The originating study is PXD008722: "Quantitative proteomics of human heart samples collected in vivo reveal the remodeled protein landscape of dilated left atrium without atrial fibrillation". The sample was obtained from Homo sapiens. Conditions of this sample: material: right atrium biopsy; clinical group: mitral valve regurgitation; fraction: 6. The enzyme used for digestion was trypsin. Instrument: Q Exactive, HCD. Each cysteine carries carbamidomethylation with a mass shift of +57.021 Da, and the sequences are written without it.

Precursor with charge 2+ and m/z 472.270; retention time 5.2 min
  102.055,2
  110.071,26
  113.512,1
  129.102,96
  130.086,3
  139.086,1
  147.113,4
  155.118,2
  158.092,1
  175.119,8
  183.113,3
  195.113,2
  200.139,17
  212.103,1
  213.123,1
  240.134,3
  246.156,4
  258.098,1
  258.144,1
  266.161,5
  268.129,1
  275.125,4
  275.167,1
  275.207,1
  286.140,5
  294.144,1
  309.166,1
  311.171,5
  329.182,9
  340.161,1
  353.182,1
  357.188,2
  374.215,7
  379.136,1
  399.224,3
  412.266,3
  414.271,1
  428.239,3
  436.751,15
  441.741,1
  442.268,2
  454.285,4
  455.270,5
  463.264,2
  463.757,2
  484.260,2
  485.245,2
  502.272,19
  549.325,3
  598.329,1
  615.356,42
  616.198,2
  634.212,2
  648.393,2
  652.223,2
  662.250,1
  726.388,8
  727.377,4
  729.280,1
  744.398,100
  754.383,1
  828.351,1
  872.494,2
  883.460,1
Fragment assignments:
m/z 175.119: y1+
m/z 246.156: y2+
m/z 374.215: y3+
m/z 502.272: y4+
m/z 615.356: y5+
m/z 744.398: y6+
m/z 872.494: y7+
m/z 436.751: y7++
m/z 200.139: b2+
m/z 329.182: b3+
m/z 442.268: b4+
m/z 158.092: y1-NH3+
m/z 357.188: y3-NH3+
m/z 484.260: y4-H2O+
m/z 485.245: y4-NH3+
m/z 598.329: y5-NH3+
m/z 726.388: y6-H2O+
m/z 727.377: y6-NH3+
m/z 428.239: y7-NH3++
m/z 183.113: b2-NH3+
m/z 311.171: b3-H2O+
m/z 213.123: b4-NH3++
m/z 414.271: a4+
m/z 463.264: precursor-H2O++
m/z 463.757: precursor-NH3++
m/z 240.134: int. KE-H2O
m/z 258.144: int. KE
m/z 102.055: imm(E)
Peptide: AKELQQAR - almost certain
Mods: none | Cleavages seen: 7 of 7 | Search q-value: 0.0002 | Protein match: Coatomer subunit delta (ARCN1, P48444) | Position in protein: 163-170 | Residues the ladder does not order: none